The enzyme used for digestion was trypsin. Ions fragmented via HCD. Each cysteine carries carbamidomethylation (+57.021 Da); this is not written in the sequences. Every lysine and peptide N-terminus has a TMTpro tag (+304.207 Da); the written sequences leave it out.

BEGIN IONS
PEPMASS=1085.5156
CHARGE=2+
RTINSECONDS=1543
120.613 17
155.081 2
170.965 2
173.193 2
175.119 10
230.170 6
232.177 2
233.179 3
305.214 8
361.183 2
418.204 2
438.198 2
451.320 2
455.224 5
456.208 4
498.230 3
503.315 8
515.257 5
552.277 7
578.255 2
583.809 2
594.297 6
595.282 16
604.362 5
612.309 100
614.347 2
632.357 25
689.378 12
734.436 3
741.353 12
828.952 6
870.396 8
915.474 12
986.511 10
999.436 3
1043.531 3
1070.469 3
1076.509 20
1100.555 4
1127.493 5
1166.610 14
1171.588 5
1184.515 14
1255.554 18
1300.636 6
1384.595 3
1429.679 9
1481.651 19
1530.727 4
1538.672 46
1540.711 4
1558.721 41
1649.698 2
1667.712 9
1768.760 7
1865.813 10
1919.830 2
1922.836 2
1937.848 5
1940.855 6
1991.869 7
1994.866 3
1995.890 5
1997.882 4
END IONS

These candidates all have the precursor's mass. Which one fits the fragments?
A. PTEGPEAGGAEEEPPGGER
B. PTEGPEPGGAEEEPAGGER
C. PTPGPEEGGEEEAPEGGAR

A
Matched b and y ions per candidate: 28 for A, 14 for B and 5 for C.

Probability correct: 0.99
Interpreted peaks: 155.08: internal GP, 175.12: y1, 305.21: whole tag, 361.18: y3, 418.20: y4, 438.20: internal PPGGE, 498.23: y5-NH3, 503.32: b2, 515.26: y5, 594.30: y6-H2O, 595.28: y6-NH3, 604.36: a3, 612.31: y6, 614.35: b3-H2O, 632.36: b3, 689.38: b4, 741.35: y7, 870.40: y8, 915.47: b6, 986.51: b7, 999.44: y9, 1043.53: b8, 1070.47: y10, 1076.51: precursor-H2O 2+, 1100.56: b9, 1127.49: y11, 1171.59: b10, 1184.52: y12, 1255.55: y13, 1300.64: b11, 1384.60: y14, 1429.68: b12, 1481.65: y15, 1530.73: a13, 1538.67: y16, 1540.71: b13-H2O, 1558.72: b13, 1649.70: y17-H2O, 1667.71: y17, 1768.76: y18